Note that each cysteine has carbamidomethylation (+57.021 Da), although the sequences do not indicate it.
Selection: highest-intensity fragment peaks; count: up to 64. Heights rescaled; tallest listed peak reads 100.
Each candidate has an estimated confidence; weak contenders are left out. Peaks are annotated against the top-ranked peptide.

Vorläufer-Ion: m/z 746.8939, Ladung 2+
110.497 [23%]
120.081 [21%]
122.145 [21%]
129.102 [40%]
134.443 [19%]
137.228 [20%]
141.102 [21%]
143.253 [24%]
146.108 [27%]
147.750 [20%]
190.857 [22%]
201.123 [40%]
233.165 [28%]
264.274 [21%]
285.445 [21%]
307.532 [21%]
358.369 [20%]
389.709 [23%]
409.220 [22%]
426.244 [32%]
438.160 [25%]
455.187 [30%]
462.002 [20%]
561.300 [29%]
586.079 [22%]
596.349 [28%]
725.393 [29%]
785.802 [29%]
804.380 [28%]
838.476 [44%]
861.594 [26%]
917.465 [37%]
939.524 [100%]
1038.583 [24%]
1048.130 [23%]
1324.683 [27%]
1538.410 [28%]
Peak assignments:
426.244: y4
596.349: y6 +VA
725.393: y7 +E
838.476: y8 +L
939.524: y9 +T
1038.583: y10 +V
1324.683: y13 +DGN
455.187: b5
409.220: y4-NH3
438.160: b5-NH3
141.102: a2
Assignment: PADGNVTLEVAPGPR
Estimated probability: 0.99
Mods: none; Chemical formula: C64H105N19O22; Error: +3.4 ppm; Explained intensity: 37%; Backbone bonds with an ion: 7 of 14; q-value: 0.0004; Precursor neutral mass: 1491.773 Da; Order not fixed by the main ion series: P1-A2, D3-N5, V10-A11, P12-R15

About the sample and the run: Source organism: Sparus aurata. Experimental condition: material: skin mucus; treatment: hypoxia. Protease: trypsin. Instrument used: Q Exactive.